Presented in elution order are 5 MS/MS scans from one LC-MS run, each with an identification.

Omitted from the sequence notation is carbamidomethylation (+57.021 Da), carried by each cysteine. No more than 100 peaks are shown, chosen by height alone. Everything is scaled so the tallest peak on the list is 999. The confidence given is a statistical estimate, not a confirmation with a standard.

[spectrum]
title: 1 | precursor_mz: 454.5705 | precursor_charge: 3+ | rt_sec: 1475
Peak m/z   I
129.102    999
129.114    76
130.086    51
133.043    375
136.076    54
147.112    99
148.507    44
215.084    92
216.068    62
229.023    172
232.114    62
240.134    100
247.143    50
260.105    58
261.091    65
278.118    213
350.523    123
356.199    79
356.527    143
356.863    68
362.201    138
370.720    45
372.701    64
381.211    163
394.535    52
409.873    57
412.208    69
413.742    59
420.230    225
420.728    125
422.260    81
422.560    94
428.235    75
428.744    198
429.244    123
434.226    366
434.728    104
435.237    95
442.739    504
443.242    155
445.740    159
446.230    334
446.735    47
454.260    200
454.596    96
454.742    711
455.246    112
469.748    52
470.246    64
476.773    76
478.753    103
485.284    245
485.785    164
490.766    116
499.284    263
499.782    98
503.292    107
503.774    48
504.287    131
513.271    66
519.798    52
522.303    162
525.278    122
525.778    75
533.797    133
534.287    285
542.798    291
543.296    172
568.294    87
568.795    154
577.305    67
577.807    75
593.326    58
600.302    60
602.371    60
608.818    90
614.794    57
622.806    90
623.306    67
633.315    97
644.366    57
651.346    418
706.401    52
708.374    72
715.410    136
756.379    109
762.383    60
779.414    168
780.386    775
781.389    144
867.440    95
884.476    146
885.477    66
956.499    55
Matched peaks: y2 = 278.118; b7 = 884.476; b7++ = 442.739; b8++ = 499.284; b9++ = 542.798; b10++ = 622.806; y2-H2O = 260.105; b7-NH3 = 867.440; b7-NH3++ = 434.226; b8-NH3++ = 490.766; b9-H2O++ = 533.797; b9-NH3++ = 534.287; immonium R = 129.114; immonium C(cam) = 133.043; immonium Y = 136.076; b7-NH3++ 13C = 434.728; b7++ 13C = 443.242; b8++ 13C = 499.782; b9++ 13C = 543.296; b10++ 13C = 623.306; b7 13C = 885.477
Possible identities:
1. KYTRPTHLSCV	90%
Elemental formula: C59H96N18O17S
Calculated mass: 1360.6922 Da
Source protein: Microtubule-associated protein 2 (MAP2, P11137)

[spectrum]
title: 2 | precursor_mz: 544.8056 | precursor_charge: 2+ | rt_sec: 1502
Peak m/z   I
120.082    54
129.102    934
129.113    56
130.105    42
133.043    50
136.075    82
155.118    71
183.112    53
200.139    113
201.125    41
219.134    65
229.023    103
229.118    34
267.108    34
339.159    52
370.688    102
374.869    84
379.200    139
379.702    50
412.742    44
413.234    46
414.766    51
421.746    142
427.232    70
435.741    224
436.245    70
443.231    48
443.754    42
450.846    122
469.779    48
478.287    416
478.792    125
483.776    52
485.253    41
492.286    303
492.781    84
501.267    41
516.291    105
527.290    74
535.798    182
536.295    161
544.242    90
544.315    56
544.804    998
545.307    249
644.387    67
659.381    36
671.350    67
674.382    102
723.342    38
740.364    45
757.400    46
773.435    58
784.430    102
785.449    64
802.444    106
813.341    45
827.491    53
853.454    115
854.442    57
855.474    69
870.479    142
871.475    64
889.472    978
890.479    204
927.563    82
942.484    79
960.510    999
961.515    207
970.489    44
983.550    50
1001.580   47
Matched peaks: y2 = 219.134; y6 = 674.382; y7 = 802.444; y8 = 889.472; y9 = 960.510; b2 = 200.139; b7 = 757.400; b7++ = 379.200; b8 = 870.479; b8++ = 435.741; b9 = 983.550; b9++ = 492.286; y2-H2O = 201.125; y7-H2O = 784.430; b2-NH3 = 183.112; b7-NH3 = 740.364; b7-NH3++ = 370.688; b8-NH3 = 853.454; b8-NH3++ = 427.232; b9-NH3++ = 483.776; parent-H2O++ = 535.798; parent++ = 544.804; internal DL = 229.118; immonium R = 129.113; b7++ 13C = 379.702; b8++ 13C = 436.245; parent-H2O++ 13C = 536.295; parent++ 13C = 545.307; b8 13C = 871.475; y8 13C = 890.479; y9 13C = 961.515
Possible identities:
1. KASQARDLLS	99%
Elemental formula: C45H81N15O16
Calculated mass: 1087.5986 Da

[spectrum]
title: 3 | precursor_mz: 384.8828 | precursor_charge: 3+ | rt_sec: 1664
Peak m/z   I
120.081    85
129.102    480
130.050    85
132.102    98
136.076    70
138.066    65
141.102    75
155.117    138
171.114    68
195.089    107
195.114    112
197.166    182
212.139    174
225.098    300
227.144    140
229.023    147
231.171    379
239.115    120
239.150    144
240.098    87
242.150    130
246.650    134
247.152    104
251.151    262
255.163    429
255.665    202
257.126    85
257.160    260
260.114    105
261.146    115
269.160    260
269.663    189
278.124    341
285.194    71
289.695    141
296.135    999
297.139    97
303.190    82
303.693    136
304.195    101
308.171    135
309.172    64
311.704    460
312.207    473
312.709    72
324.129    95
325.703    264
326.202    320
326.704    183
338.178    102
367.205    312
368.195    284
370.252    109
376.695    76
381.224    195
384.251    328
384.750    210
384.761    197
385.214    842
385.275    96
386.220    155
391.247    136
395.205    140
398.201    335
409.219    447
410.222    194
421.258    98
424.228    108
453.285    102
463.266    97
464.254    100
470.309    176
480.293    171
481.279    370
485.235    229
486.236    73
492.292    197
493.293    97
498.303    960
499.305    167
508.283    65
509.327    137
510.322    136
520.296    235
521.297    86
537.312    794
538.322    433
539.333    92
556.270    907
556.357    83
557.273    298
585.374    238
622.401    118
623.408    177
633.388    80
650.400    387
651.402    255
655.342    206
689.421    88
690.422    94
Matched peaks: y2 = 261.146; y3 = 398.201; y4 = 485.235; y5 = 556.270; y6 = 655.342; b2 = 257.160; b4 = 498.303; y1-H2O = 130.050; b2-H2O = 239.150; b2-H2O++ = 120.081; b3-H2O = 367.205; b3-NH3 = 368.195; b4-H2O = 480.293; b4-NH3 = 481.279; b6-H2O = 650.400; b6-H2O++ = 325.703; a4 = 470.309; internal ASH-H2O = 278.124; internal ASH = 296.135; internal VASH = 395.205; internal ASHL = 409.219; internal ASH 13C = 297.139; internal ASHL 13C = 410.222; y4 13C = 486.236; b4 13C = 499.305; y5 13C = 557.273; b6-H2O 13C = 651.402
Possible identities:
1. KQQLVASHLE	99%
Elemental formula: C50H85N15O16
Calculated mass: 1151.6299 Da
Source protein: Dynactin subunit 2 (DCTN2, Q13561)

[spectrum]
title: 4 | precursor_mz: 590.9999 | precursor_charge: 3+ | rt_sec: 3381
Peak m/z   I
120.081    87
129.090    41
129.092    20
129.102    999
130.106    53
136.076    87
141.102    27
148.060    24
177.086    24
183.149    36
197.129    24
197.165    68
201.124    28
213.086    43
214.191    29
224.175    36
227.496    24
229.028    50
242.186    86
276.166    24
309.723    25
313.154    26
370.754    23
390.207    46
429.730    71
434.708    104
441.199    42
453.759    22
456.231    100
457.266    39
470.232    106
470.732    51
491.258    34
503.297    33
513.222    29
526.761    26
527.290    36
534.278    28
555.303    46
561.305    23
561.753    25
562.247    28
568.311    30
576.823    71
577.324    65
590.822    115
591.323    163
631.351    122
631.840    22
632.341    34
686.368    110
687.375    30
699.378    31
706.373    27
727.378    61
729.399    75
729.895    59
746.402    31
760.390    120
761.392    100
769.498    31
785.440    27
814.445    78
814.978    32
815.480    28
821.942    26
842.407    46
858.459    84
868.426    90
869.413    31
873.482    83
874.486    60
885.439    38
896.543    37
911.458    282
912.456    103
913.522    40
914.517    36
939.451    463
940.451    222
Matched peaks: y2 = 177.086; y8 = 858.459; y8++ = 429.730; y15++ = 821.942; b6 = 686.368; b8 = 913.522; b8++ = 457.266; y4-NH3++ = 201.124; y13-NH3++ = 699.378; b6 13C = 687.375; b8 13C = 914.517
Possible identities:
1. KVESEIKVPDVELKSA	90%
Elemental formula: C78H135N19O27
Calculated mass: 1769.9775 Da
Source protein: Neuroblast differentiation-associated protein AHNAK (AHNAK, Q09666)

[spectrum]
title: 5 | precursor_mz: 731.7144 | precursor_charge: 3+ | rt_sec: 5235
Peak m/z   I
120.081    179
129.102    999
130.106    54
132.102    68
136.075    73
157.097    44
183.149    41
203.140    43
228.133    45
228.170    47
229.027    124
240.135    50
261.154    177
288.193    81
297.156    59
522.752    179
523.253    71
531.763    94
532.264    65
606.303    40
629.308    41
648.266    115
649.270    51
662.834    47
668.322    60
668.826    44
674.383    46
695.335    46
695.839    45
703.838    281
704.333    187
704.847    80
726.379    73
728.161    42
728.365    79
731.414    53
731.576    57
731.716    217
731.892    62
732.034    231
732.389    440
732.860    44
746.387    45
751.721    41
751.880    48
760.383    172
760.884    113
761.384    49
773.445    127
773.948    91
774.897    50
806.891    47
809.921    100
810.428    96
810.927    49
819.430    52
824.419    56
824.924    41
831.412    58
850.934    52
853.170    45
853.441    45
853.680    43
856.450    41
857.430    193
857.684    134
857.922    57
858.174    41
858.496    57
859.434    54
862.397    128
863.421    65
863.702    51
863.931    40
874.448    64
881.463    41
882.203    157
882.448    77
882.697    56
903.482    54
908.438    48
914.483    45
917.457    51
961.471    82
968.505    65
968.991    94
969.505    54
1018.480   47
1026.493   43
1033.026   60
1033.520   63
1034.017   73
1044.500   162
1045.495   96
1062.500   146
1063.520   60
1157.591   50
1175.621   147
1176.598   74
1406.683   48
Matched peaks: y2 = 261.154; y6 = 674.383; y8 = 858.496; y14++ = 773.445; y18++ = 968.505; y19++ = 1033.026; b6 = 648.266; b9 = 1018.480; b12++ = 668.322; b13 = 1406.683; b13++ = 703.838; b14++ = 760.383; b15++ = 809.921; b17++ = 917.457; b2-H2O = 240.135; b13-NH3++ = 695.335; b14-NH3++ = 751.880; parent+++ = 731.716; immonium F = 120.081; b6 13C = 649.270; b12++ 13C = 668.826; b13-NH3++ 13C = 695.839; b14++ 13C = 760.884; b14++ 13C2 = 761.384; y14++ 13C = 773.948; b15++ 13C = 810.428; b15++ 13C2 = 810.927; y19++ 13C = 1033.520; y19++ 13C2 = 1034.017
Possible identities:
1. KEMSGDVRDAFVAIVQSVKN	99%
Elemental formula: C94H157N27O31S
Calculated mass: 2192.1260 Da
Source protein: Annexin A6 (ANXA6, P08133)

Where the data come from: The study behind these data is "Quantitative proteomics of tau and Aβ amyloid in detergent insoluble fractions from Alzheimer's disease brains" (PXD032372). Taxon: Homo sapiens. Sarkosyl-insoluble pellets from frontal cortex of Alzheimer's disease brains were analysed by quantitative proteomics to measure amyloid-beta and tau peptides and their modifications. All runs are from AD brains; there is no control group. 1% sarkosyl extraction of frontal cortex, 100,000g pellet, trypsin or Lys-N digestion, stable isotope labelled standards, label-free LC-MS/MS on Orbitrap. Sample details: material: frontal cortex; clinical group: Alzheimer's disease. Proteins were subjected to digestion with Lys-N. Spectra were acquired by HCD fragmentation; the instrument was Orbitrap Eclipse.